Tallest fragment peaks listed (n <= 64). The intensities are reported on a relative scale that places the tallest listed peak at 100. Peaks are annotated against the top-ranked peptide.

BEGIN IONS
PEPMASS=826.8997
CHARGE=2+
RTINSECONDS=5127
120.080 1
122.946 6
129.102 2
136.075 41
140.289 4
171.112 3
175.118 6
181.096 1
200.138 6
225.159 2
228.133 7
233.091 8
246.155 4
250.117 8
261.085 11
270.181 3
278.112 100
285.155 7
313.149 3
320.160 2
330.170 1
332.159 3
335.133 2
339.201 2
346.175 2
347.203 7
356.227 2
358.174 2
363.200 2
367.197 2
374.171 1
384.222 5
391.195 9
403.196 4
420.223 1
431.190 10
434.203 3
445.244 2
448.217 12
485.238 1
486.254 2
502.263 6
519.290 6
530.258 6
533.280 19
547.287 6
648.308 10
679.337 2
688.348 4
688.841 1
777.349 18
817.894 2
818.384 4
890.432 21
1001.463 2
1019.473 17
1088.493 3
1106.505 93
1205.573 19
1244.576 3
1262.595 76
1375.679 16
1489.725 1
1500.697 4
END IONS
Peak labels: 175.12 [y1], 246.16 [y2], 347.20 [y3], 533.28 [y4], 648.31 [y5], 777.35 [y6], 890.43 [y7], 1019.47 [y8], 1106.51 [y9], 1205.57 [y10], 1262.60 [y11], 1375.68 [y12], 688.35 [y12^2+], 1489.73 [y13], 278.11 [b2], 391.20 [b3], 448.22 [b4], 547.29 [b5], 1001.46 [y8-H2O], 1088.49 [y9-H2O], 1244.58 [y11-H2O], 679.34 [y12-H2O^2+], 261.09 [b2-NH3], 374.17 [b3-NH3], 431.19 [b4-NH3], 530.26 [b5-NH3], 250.12 [a2], 363.20 [a3], 420.22 [a4], 519.29 [a5], 817.89 [precursor-H2O^2+], 818.38 [precursor-NH3^2+], 171.11 [internal IG], 200.14 [internal NI-CO], 228.13 [internal NI], 270.18 [internal IGV], 285.16 [internal NIG], 384.22 [internal NIGV], 136.08 [imm(Y)]
Assignment: YNIGVSELEDWTAR, 0.99
PTMs: none
Chemical formula: C73H109N19O25
Monoisotopic mass: 1651.7842 Da
Precursor mass error: +0.4 ppm
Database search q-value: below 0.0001
Source protein: 40S ribosomal protein S15a (AXG93_209s1160, A0A176W5G8)
Organism: Marchantia polymorpha
Neutral mass: 1651.785 Da
Order not fixed by the main ion series: none

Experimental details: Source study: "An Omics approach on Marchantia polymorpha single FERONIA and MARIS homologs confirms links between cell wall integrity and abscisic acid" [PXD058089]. The analysed material came from Marchantia polymorpha. Sample conditions: run type: fraction series; material: thallus with rhizoids; pooled conditions: Tak-1, Tak-2, Mpfer-1, Mpmri-1; extract: strong cation exchange fractionation; fraction: SCX fraction 8. Proteolytic enzyme: trypsin. Instrument: Q Exactive Plus; fragmentation: HCD.